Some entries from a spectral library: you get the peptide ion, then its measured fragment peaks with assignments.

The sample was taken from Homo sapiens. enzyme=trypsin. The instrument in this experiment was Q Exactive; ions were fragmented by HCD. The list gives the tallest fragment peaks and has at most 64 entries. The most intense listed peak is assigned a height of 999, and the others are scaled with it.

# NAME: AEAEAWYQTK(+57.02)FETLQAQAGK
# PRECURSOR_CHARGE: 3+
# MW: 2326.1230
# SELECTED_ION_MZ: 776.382
MZ | intensity | label
169.097 | 87 | 
173.092 | 663 | a2
175.119 | 152 | 
181.097 | 56 | 
183.076 | 93 | b2-H2O
183.112 | 85 | 
186.123 | 114 | y2-H2O
200.103 | 96 | internal-QA
200.139 | 35 | 
201.087 | 999 | b2
201.124 | 89 | 
204.134 | 187 | y2
213.086 | 32 | 
215.139 | 36 | internal-TL
216.098 | 105 | 
227.102 | 58 | 
242.149 | 59 | internal-LQ
242.186 | 75 | 
246.156 | 59 | 
254.149 | 135 | 
258.124 | 126 | internal-AW
270.144 | 100 | 
272.123 | 430 | b3
275.170 | 263 | y3
282.144 | 97 | 
292.128 | 88 | internal-YQ
298.139 | 32 | 
322.153 | 49 | 
327.130 | 72 | 
343.161 | 36 | 
365.182 | 180 | 
383.153 | 59 | b4-H2O
383.194 | 63 | 
385.218 | 32 | y4-H2O
386.203 | 71 | y4-NH3
387.165 | 33 | internal-EAW
401.165 | 76 | b4
403.229 | 106 | y4
458.203 | 65 | internal-AEAW
474.270 | 186 | y5
475.266 | 54 | 
476.268 | 61 | 
482.260 | 37 | 
528.755 | 148 | 
585.295 | 73 | y6-NH3
602.322 | 117 | y6
715.408 | 69 | y7
730.372 | 33 | 
744.894 | 37 | y13-H2O 2+
745.392 | 79 | y13-NH3 2+
746.378 | 76 | 
780.894 | 68 | 
816.457 | 130 | y8
835.432 | 129 | y14 2+
844.421 | 106 | 
929.466 | 33 | 
945.500 | 99 | y9
959.452 | 60 | 
1038.493 | 69 | 
1056.499 | 365 | 
1092.564 | 235 | y10
1240.610 | 34 | 
1277.672 | 77 | y11
1378.722 | 98 | y12
Probability: 90%

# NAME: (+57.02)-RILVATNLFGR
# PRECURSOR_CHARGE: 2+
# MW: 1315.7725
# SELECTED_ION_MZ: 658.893
MZ | intensity | label
101.071 | 200 | 
102.055 | 96 | 
110.071 | 415 | 
112.087 | 256 | immonium R-NH3
115.087 | 228 | 
120.081 | 692 | immonium F
127.087 | 248 | 
129.102 | 307 | 
130.065 | 156 | 
130.086 | 102 | 
133.043 | 90 | 
136.075 | 532 | 
140.082 | 77 | 
143.117 | 126 | 
147.113 | 168 | 
157.133 | 412 | 
158.092 | 192 | y1-NH3
159.091 | 378 | 
159.112 | 95 | 
170.059 | 94 | 
175.119 | 999 | y1
185.128 | 247 | 
186.122 | 250 | 
187.108 | 74 | 
201.123 | 74 | 
214.116 | 170 | 
215.114 | 93 | y2-NH3
215.137 | 87 | 
223.156 | 89 | 
230.095 | 228 | 
237.135 | 83 | 
240.170 | 151 | 
251.150 | 131 | 
258.090 | 444 | 
268.164 | 118 | 
280.111 | 86 | 
284.161 | 114 | 
285.086 | 84 | 
303.177 | 451 | 
331.220 | 103 | 
359.240 | 92 | 
362.180 | 83 | y3-NH3
405.158 | 120 | 
418.205 | 83 | 
517.269 | 81 | 
531.299 | 125 | 
588.307 | 151 | 
609.773 | 111 | 
636.881 | 94 | 
641.866 | 221 | 
650.379 | 157 | p-NH3 2+
778.414 | 123 | y7
825.494 | 183 | b7
877.486 | 110 | y8
897.445 | 90 | 
898.446 | 194 | 
910.584 | 95 | a8
938.583 | 101 | b8
990.573 | 232 | y9
1103.653 | 197 | y10
1136.535 | 115 | 
1137.534 | 194 | 
1249.620 | 76 | 
1250.614 | 89 | 
Probability: 85%

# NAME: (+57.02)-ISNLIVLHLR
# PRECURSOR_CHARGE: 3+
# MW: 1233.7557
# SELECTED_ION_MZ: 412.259
MZ | intensity | label
86.097 | 999 | immonium L/I
87.056 | 15 | immonium N
96.994 | 17 | 
98.097 | 89 | 
101.071 | 47 | 
110.071 | 168 | immonium H
112.112 | 15 | 
120.081 | 426 | 
129.065 | 12 | 
129.102 | 110 | 
130.086 | 25 | 
136.075 | 219 | 
143.117 | 544 | a1
143.129 | 19 | 
147.112 | 67 | 
156.077 | 16 | 
157.060 | 14 | 
158.091 | 13 | y1-NH3
171.112 | 79 | b1
175.118 | 116 | y1
183.113 | 14 | 
183.148 | 15 | 
185.128 | 13 | 
197.128 | 14 | 
199.180 | 70 | 
200.139 | 46 | internal-NL-CO
202.082 | 165 | internal-SN
214.082 | 13 | 
223.154 | 14 | internal-LH-CO
228.134 | 21 | internal-NL
233.164 | 21 | 
251.150 | 68 | internal-LH
255.145 | 44 | 
266.161 | 53 | 
283.144 | 24 | 
284.170 | 76 | 
284.198 | 13 | 
288.201 | 39 | y2
292.129 | 22 | 
294.183 | 13 | 
315.165 | 23 | internal-SNL
318.181 | 14 | 
319.209 | 18 | y5 2+
327.077 | 20 | 
350.219 | 13 | internal-VLH
354.177 | 16 | b3-H2O
364.232 | 16 | internal-LHL
369.126 | 14 | 
372.185 | 14 | b3
397.254 | 18 | 
424.774 | 12 | 
425.262 | 54 | y3
482.307 | 54 | 
485.272 | 21 | b4
510.334 | 14 | 
538.342 | 76 | y4
620.385 | 13 | y5-NH3
621.372 | 21 | 
637.415 | 168 | y5
638.407 | 44 | 
750.498 | 85 | y6
801.457 | 14 | 
948.523 | 16 | 
1154.310 | 14 | 
Probability: 90%